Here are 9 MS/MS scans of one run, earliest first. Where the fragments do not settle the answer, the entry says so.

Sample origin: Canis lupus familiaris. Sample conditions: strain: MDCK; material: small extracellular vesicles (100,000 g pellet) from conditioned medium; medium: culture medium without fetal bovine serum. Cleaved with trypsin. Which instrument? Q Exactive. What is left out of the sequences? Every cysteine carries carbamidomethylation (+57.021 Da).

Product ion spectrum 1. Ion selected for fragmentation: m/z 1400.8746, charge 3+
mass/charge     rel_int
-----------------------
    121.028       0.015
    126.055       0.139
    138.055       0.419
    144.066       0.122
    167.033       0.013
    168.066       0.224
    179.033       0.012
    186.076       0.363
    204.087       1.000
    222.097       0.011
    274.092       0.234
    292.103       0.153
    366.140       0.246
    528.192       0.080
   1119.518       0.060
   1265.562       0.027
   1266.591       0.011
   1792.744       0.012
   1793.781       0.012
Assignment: no reliable match

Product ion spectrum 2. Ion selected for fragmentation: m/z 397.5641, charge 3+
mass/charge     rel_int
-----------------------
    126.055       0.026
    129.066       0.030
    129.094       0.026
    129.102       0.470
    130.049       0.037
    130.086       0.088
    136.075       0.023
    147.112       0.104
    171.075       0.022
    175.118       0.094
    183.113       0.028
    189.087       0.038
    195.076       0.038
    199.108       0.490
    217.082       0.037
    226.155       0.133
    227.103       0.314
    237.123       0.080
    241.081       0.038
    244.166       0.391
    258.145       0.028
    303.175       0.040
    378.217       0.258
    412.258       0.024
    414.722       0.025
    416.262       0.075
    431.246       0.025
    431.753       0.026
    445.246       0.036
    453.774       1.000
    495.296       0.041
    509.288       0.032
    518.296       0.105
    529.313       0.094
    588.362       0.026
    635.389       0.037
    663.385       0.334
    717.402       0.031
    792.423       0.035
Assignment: none found

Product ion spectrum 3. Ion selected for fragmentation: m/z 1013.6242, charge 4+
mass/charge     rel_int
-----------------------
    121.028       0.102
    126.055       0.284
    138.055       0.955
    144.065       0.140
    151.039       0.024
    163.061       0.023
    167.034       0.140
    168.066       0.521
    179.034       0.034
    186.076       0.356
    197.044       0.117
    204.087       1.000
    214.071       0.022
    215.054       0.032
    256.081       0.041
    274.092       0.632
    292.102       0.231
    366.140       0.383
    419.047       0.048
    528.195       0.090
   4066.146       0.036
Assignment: unknown

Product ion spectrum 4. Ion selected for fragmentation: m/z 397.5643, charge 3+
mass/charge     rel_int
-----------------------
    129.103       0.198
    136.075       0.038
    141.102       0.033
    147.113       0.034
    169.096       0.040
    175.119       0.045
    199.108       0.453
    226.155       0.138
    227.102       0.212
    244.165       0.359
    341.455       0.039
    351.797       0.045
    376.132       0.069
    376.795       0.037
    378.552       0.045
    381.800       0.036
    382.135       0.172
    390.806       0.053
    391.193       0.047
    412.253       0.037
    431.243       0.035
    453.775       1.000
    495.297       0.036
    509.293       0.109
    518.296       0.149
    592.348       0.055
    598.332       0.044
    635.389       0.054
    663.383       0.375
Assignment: no reliable match

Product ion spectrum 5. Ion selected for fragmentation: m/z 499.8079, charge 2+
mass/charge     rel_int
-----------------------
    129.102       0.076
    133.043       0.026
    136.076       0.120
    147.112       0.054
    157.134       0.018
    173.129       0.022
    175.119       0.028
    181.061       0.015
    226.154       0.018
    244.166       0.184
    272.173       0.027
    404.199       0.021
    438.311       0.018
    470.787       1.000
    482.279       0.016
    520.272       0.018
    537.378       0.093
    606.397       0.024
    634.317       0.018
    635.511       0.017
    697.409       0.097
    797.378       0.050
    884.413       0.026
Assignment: unidentified

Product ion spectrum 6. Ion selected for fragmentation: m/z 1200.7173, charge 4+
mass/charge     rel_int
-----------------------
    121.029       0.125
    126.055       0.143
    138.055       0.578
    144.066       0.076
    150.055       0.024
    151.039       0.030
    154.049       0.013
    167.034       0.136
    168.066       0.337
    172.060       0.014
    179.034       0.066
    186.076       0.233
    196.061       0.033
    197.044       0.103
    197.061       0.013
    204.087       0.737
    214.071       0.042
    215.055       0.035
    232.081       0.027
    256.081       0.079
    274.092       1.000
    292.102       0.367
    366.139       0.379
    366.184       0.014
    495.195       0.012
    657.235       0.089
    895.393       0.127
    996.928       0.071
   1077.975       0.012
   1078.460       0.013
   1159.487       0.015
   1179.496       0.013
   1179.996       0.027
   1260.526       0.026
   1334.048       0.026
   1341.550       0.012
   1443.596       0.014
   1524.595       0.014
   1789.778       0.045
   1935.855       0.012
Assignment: not identified

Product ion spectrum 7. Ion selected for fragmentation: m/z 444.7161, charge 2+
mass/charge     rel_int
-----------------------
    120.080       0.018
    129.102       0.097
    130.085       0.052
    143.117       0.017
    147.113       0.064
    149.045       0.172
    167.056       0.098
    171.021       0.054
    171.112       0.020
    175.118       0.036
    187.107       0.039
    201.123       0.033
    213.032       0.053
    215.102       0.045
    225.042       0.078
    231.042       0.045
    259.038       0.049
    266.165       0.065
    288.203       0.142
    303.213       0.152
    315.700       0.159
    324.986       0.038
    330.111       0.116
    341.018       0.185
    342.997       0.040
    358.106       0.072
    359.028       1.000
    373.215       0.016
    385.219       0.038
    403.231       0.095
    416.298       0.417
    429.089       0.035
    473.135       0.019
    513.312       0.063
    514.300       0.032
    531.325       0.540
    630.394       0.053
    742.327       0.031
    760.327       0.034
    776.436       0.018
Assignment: no reliable match

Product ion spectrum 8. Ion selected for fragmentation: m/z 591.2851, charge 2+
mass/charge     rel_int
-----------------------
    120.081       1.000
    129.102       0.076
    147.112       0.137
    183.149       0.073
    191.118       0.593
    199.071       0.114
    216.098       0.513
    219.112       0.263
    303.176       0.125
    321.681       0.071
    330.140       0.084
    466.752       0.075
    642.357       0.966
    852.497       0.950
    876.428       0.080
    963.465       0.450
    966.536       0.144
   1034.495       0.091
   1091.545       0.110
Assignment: FASGGCDNLIK
Probability: 90%
Theoretical neutral mass: 1180.5547 Da; Bonds covered: 4 of 10; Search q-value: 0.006; Protein match: Protein SEC13 homolog (SEC13, A0A8C0M9X9); Protein positions: 185-195; Species: Canis lupus; Order taken from the database: G4-I10
Assigned peaks: 120.081 imm. F; 129.102 y1-H2O; 147.112 y1; 191.118 a2; 219.112 b2; 876.428 y8; 963.465 y9; 1034.495 y10
Probably mixed in: TNNPLPLEQR, charge 2, m/z 591.32; its peaks: 216.098 b2; 303.176 y2; 330.140 b3; 642.357 y5; 852.497 y7; 966.536 y8

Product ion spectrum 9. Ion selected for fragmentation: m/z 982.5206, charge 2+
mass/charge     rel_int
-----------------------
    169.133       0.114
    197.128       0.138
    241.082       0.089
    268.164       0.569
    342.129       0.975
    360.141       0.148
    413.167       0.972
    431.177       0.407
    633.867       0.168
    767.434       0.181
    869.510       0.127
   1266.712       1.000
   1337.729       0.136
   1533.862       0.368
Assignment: (+42.01)-SETAPVAPAASAPAEKTPVK
Probability: 90%
Theoretical neutral mass: 1963.0262 Da; Bonds covered: 5 of 19; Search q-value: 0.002; Order taken from the database: S1-T3, P5-V6, P8-A12, P13-K20
Assigned peaks: 169.133 internal-PV-CO; 197.128 internal-PV; 241.082 b2-H2O; 268.164 internal-APV; 342.129 b3-H2O; 360.141 b3; 413.167 b4-H2O; 431.177 b4; 767.434 y16^2; 869.510 y8; 1266.712 y13; 1337.729 y14; 1533.862 y16